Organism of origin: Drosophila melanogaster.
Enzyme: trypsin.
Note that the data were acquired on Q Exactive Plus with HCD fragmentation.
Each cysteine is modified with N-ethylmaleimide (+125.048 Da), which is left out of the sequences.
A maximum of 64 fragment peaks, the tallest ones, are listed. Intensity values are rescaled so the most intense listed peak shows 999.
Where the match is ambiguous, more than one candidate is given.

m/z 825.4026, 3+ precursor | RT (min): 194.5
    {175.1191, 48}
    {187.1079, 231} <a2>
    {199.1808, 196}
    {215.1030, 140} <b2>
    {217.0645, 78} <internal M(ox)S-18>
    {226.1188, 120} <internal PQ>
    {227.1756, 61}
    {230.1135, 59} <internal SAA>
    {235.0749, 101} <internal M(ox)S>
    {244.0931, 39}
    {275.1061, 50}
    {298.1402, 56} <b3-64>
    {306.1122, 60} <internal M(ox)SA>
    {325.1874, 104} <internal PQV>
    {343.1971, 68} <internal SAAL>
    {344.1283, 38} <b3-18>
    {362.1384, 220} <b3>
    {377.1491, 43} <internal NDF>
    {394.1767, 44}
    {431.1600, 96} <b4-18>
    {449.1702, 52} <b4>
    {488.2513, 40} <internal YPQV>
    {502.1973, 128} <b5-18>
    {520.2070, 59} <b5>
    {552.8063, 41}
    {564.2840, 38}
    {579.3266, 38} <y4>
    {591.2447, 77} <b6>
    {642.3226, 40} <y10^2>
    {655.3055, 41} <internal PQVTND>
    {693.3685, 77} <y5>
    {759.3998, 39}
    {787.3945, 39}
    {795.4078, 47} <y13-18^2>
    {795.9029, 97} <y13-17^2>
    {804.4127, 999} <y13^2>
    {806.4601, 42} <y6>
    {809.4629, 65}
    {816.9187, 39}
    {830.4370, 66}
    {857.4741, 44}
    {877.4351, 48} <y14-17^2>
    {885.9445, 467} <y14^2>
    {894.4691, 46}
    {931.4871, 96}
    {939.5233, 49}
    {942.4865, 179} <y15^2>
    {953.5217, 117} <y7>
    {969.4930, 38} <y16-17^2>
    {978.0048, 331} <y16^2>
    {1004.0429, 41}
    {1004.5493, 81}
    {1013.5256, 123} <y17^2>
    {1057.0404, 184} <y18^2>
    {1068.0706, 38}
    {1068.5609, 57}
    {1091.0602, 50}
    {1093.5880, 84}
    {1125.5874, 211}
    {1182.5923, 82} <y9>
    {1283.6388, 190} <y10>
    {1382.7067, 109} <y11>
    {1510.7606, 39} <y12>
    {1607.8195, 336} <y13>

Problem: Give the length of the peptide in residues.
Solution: 21 amino acid residues.

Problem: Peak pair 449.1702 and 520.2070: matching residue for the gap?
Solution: Gap 71.0368: alanine (A), residue mass 71.0371.

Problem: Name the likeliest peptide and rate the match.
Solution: DVM(ox)SAALYPQVTNDFLNFREK
Match confidence: 0.99
Close rivals: none close